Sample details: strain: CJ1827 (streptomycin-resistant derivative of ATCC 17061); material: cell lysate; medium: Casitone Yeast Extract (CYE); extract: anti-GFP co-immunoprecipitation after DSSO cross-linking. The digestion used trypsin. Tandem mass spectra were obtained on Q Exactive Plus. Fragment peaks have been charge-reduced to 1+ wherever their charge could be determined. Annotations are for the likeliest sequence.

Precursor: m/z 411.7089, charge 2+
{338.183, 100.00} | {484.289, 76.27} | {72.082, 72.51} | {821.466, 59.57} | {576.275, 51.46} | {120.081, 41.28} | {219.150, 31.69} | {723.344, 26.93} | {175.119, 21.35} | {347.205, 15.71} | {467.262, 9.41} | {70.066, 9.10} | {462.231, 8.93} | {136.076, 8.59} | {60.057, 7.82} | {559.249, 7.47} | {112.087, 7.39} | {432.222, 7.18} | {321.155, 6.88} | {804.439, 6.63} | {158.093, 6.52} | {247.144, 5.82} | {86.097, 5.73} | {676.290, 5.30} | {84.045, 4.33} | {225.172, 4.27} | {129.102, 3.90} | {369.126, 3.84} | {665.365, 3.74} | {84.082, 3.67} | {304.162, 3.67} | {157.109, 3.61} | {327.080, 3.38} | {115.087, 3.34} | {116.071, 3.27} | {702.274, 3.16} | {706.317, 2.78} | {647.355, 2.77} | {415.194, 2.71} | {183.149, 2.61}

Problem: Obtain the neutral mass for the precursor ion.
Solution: The expression (m/z − 1.00728) × 2 evaluates to 821.403 Da.

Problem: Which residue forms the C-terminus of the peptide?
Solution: It is arginine (R).

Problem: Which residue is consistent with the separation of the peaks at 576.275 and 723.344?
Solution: With a residue mass of 147.068, phenylalanine (F) matches the gap of 147.069.

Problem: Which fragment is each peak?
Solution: 175.12 -> y1, 347.21 -> y3, 462.23 -> y4, 576.28 -> y5, 723.34 -> y6, 247.14 -> b2, 157.11 -> y1-H2O, 158.09 -> y1-NH3, 706.32 -> y6-NH3, 559.25 -> b5-H2O, 219.15 -> a2, 72.08 -> imm(V), 112.09 -> imm(R-NH3), 120.08 -> imm(F)

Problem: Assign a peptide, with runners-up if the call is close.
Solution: VFNDTAR 0.99